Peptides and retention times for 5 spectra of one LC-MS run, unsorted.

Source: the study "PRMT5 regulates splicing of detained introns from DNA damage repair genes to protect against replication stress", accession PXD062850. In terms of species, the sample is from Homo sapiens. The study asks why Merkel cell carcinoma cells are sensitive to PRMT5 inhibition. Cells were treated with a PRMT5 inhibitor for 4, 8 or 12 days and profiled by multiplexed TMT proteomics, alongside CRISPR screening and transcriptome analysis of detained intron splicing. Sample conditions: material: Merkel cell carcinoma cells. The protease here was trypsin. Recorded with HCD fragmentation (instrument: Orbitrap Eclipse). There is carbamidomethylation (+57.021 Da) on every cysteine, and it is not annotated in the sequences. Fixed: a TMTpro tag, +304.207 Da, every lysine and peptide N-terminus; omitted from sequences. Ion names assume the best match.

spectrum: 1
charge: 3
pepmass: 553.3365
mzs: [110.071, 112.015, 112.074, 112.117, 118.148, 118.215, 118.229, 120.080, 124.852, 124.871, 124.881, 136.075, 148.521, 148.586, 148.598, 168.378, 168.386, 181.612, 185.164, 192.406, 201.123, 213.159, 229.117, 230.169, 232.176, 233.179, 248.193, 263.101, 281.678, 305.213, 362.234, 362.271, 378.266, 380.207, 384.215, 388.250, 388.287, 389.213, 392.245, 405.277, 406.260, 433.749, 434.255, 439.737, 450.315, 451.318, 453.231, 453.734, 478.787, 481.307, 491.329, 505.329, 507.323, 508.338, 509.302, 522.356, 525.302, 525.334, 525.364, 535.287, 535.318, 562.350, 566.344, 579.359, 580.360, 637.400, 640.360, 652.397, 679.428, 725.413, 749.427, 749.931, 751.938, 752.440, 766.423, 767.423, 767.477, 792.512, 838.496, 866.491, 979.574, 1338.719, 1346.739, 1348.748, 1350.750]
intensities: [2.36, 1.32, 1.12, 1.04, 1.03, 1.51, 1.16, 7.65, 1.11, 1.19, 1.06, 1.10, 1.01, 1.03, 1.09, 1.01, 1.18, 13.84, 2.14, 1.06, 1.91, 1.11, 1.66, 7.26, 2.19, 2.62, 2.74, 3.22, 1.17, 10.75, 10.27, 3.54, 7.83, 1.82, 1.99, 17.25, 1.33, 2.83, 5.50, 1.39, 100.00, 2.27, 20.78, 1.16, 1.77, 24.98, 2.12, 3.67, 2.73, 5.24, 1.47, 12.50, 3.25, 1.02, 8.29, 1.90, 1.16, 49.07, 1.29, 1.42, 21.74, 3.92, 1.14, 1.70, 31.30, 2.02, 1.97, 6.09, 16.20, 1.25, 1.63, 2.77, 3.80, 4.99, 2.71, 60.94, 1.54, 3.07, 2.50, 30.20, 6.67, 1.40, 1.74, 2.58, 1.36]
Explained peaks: y1 +K 451.318 | y2 +E 580.360 | y3 +V 679.428 | y4 +L 792.512 | b1 +S 392.245 | b2 +L 505.329 | b3 +F 652.397 | b4 +D 767.423 | b5 +V 866.491 | b6 +L 979.574 | y2-H2O 562.350 | y2-H2O++ 281.678 | y4-NH3++ 388.250 | a5 838.496 | imm F 120.080 | intact tag 305.213
Top candidate: SLFDVLVEK
P(correct): 99%
tR = 75.3 min

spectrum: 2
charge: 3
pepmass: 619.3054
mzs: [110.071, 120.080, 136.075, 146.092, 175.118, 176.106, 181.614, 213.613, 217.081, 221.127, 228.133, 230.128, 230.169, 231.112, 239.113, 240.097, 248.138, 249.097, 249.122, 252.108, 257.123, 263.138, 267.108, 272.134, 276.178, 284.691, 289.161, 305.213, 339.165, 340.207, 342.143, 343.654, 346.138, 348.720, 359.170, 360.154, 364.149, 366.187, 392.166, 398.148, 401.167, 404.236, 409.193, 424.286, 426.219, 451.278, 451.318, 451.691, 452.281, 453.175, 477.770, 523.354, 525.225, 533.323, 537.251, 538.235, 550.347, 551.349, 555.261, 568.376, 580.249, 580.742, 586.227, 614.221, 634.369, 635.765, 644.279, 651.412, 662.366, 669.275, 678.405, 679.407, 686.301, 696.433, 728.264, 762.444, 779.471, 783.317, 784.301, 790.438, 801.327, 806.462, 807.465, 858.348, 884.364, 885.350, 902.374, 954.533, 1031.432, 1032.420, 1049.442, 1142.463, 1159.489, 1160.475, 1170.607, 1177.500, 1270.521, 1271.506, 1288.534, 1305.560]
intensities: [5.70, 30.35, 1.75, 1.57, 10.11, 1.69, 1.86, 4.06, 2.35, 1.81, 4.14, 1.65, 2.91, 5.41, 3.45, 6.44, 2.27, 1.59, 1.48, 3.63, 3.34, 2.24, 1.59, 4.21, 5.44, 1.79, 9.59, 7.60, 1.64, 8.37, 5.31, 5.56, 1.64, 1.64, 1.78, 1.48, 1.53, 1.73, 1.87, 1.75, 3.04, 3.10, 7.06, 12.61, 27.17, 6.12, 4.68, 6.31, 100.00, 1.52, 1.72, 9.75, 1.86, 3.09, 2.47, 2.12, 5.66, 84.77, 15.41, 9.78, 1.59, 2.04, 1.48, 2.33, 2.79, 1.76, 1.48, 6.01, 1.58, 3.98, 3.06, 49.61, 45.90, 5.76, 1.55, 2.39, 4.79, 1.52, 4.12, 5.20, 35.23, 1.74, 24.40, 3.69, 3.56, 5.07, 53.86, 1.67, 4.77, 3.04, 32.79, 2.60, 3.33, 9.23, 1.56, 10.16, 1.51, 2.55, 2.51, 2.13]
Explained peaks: y1 +R 175.118 | y2 +N 289.161 | y3 +H 426.219 | y3++ 213.613 | y4 +E 555.261 | y5 +M 686.301 | y5++ 343.654 | y6 +D 801.327 | y6++ 401.167 | y7 +T 902.374 | y7++ 451.691 | y8 +F 1049.442 | y8++ 525.225 | y9 +Q 1177.500 | y10 +Q 1305.560 | b1 +F 452.281 | b2 +V 551.349 | b3 +Q 679.407 | b4 +Q 807.465 | b5 +F 954.533 | b7 +TD 1170.607 | y2-NH3 272.134 | y3-NH3 409.193 | y4-H2O 537.251 | y4-NH3 538.235 | y5-NH3 669.275 | y6-H2O 783.317 | y6-NH3 784.301 | y6-H2O++ 392.166 | y7-H2O 884.364 | y7-NH3 885.350 | y8-H2O 1031.432 | y8-NH3 1032.420 | y9-H2O 1159.489 | y9-NH3 1160.475 | y9-H2O++ 580.249 | y9-NH3++ 580.742 | y10-NH3 1288.534 | y10-H2O++ 644.279 | b4-NH3 790.438 | a1 424.286 | a2 523.354 | a3 651.412 | a4 779.471 | int. TD 217.081 | int. FT-CO 221.127 | int. VQ 228.133 | int. FT-H2O 231.112 | int. EH-CO 239.113 | int. EH-H2O 249.097 | int. FT 249.122 | int. HN 252.108 | int. QQ 257.123 | int. EH 267.108 | int. FTD-H2O 346.138 | int. FTD 364.149 | int. MEH 398.148 | imm H 110.071 | imm F 120.080 | intact tag 305.213
Top candidate: FVQQFTDMEHNR
P(correct): 99%
tR = 31.6 min

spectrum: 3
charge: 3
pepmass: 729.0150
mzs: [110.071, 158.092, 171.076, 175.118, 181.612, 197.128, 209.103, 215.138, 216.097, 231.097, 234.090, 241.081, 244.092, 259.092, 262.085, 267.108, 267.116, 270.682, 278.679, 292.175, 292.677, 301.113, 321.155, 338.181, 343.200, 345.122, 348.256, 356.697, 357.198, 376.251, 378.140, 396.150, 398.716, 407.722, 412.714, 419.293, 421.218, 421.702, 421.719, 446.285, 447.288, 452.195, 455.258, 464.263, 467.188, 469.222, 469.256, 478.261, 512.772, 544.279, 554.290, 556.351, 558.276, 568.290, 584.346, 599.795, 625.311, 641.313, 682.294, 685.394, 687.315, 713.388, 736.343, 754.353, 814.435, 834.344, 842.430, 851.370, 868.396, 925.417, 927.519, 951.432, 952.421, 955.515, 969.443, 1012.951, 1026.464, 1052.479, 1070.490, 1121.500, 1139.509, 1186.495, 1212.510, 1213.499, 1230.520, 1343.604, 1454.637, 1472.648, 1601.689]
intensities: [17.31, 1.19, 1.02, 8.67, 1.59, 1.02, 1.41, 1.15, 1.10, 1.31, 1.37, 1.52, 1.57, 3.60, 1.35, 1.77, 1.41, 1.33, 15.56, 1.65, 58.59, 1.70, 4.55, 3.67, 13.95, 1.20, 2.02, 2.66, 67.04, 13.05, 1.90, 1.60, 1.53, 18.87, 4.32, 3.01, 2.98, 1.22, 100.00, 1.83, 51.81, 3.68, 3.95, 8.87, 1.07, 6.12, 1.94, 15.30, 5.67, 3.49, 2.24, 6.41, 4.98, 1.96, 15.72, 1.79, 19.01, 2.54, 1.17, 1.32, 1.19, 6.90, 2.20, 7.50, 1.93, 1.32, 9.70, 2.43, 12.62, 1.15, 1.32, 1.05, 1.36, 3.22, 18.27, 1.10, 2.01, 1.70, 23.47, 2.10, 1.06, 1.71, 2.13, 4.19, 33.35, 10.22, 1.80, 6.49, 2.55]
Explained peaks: y1 +R 175.118 | y2 +Y 338.181 | y3 +M 469.222 | y4 +V 568.290 | y5 +G 625.311 | y6 +E 754.353 | y7 +N 868.396 | y8 +T 969.443 | y9 +T 1070.490 | y10 +C 1230.520 | y11 +I 1343.604 | y12 +E 1472.648 | y13 +E 1601.689 | b1 +A 376.251 | b2 +A 447.288 | b3 +H 584.346 | b3++ 292.677 | b4 +E 713.388 | b4++ 357.198 | b5 +E 842.430 | b5++ 421.719 | b6 +I 955.515 | b6++ 478.261 | b7++ +C 558.276 | y1-NH3 158.092 | y2-NH3 321.155 | y3-NH3 452.195 | y6-H2O 736.343 | y7-NH3 851.370 | y8-H2O 951.432 | y8-NH3 952.421 | y9-H2O 1052.479 | y10-H2O 1212.510 | y10-NH3 1213.499 | y12-H2O 1454.637 | b5-H2O++ 412.714 | b6-H2O++ 469.256 | b8-H2O++ 599.795 | a1 348.256 | a2 419.293 | a3 556.351 | a4 685.394 | a5 814.435 | a6 927.519 | int. AH 209.103 | int. TN 216.097 | int. EE-CO 231.097 | int. CT-CO 234.090 | int. EE-H2O 241.081 | int. NE 244.092 | int. EE 259.092 | int. CT 262.085 | int. HE 267.108 | int. NEG 301.113 | int. HEE-H2O 378.140 | int. HEE 396.150 | int. AHEE 467.188 | imm H 110.071
Top candidate: AAHEEICTTNEGVMYR
P(correct): 99%
tR = 10.0 min

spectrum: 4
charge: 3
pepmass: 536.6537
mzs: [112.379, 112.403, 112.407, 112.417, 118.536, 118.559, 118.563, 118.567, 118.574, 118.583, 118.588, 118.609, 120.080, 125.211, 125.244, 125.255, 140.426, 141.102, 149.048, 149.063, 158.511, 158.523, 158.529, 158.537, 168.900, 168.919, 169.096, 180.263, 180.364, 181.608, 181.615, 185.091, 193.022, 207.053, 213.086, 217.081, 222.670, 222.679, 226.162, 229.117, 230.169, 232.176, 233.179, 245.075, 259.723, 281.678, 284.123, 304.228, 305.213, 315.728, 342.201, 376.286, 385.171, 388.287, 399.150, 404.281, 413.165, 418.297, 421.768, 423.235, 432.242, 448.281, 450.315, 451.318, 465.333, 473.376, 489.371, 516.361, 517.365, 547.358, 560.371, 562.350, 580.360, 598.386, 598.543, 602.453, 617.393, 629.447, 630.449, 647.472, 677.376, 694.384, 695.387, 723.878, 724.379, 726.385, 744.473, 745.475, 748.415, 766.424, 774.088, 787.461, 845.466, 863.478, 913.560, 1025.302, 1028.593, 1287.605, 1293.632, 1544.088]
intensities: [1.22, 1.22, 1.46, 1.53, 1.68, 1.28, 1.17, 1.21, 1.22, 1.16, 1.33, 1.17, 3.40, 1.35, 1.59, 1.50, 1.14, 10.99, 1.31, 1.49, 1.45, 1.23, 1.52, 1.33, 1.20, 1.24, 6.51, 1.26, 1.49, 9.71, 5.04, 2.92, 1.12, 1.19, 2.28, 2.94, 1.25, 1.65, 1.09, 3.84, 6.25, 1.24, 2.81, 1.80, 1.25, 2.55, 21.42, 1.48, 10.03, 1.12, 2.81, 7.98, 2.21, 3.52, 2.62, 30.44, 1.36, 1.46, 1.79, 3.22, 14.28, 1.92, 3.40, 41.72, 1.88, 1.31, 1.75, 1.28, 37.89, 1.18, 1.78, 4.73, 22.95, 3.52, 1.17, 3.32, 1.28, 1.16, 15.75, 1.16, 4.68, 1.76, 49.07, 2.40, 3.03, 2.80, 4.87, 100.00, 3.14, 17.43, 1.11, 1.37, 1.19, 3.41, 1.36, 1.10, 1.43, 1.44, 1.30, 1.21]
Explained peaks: y1 +K 451.318 | y1++ 226.162 | y2 +E 580.360 | y3 +D 695.387 | y4 +A 766.424 | y5 +P 863.478 | y5++ 432.242 | b1 +V 404.281 | b2 +L 517.365 | b3 +L 630.449 | b4 +D 745.475 | b6 +PA 913.560 | b7 +D 1028.593 | y2-H2O 562.350 | y2-H2O++ 281.678 | y3-H2O 677.376 | y4-H2O 748.415 | y5-H2O 845.466 | y5-H2O++ 423.235 | a1 376.286 | a2 489.371 | a3 602.453 | int. PA-CO 141.102 | int. PA 169.096 | int. DP-CO 185.091 | int. DP 213.086 | int. DE-CO 217.081 | int. LD 229.117 | int. DE 245.075 | int. DPA 284.123 | int. LLD 342.201 | int. DPAD 399.150 | int. PADE 413.165 | intact tag 305.213
Top candidate: VLLDPADEK
P(correct): 99%
tR = 33.5 min

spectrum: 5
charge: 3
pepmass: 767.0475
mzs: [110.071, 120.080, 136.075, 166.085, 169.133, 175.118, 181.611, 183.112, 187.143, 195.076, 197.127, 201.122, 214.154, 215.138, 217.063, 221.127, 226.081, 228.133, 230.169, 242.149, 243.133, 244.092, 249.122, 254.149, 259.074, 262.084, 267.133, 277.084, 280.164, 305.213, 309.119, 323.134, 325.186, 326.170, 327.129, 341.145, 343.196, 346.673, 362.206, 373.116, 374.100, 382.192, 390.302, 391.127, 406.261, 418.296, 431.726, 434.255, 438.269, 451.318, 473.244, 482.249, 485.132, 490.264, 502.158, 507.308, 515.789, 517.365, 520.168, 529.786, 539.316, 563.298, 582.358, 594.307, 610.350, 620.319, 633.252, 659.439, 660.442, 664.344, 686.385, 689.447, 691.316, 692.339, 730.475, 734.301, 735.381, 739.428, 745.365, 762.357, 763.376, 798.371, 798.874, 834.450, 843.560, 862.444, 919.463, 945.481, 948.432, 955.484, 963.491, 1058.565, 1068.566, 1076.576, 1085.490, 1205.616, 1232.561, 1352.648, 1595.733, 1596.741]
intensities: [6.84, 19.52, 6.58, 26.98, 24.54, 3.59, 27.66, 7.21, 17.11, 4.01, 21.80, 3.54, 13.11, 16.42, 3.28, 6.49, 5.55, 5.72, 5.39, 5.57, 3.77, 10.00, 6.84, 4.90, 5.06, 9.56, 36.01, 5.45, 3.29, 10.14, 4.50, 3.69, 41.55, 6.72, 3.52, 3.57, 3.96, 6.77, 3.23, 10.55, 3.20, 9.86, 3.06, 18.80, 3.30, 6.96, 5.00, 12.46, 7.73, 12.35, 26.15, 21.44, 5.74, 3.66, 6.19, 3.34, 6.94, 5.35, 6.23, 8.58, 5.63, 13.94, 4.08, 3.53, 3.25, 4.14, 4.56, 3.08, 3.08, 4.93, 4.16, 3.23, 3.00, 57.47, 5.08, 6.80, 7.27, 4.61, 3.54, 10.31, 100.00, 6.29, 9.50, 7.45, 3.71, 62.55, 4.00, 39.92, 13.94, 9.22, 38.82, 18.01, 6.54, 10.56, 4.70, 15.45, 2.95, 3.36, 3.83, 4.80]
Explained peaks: y1 +F 166.085 | y2 +T 267.133 | b1 +E 434.255 | b2 +E 563.298 | b3 +E 692.339 | b4 +A 763.376 | b5 +V 862.444 | b6 +T 963.491 | b7 +I 1076.576 | b8 +E 1205.616 | b9 +M(ox) 1352.648 | b11 +NE 1595.733 | y2-H2O 249.122 | y3-H2O 362.206 | y4-H2O 490.264 | y6-H2O 686.385 | b4-H2O 745.365 | b6-H2O 945.481 | b7-H2O 1058.565 | a1 406.261 | a3 664.344 | a4 735.381 | a5 834.450 | int. PV-CO 169.133 | int. VT-H2O 183.112 | int. TI-CO 187.143 | int. PV 197.127 | int. VT 201.122 | int. QL-CO 214.154 | int. TI 215.138 | int. NE-H2O 226.081 | int. VQ 228.133 | int. QL 242.149 | int. IE 243.133 | int. NE 244.092 | int. EM(ox)-H2O 259.074 | int. M(ox)N 262.084 | int. EM(ox) 277.084 | int. NEP-H2O 323.134 | int. PVQ 325.186 | int. EPV 326.170 | int. NEP 341.145 | int. QLT 343.196 | int. EM(ox)N-H2O 373.116 | int. EM(ox)N 391.127 | int. PVQL 438.269 | int. EM(ox)NE 520.168 | int. PVQLT 539.316 | imm F 120.080 | intact tag 305.213 | b11 13C 1596.741
Top candidate: EEEAVTIEM(ox)NEPVQLTF
P(correct): 99%
tR = 76.7 min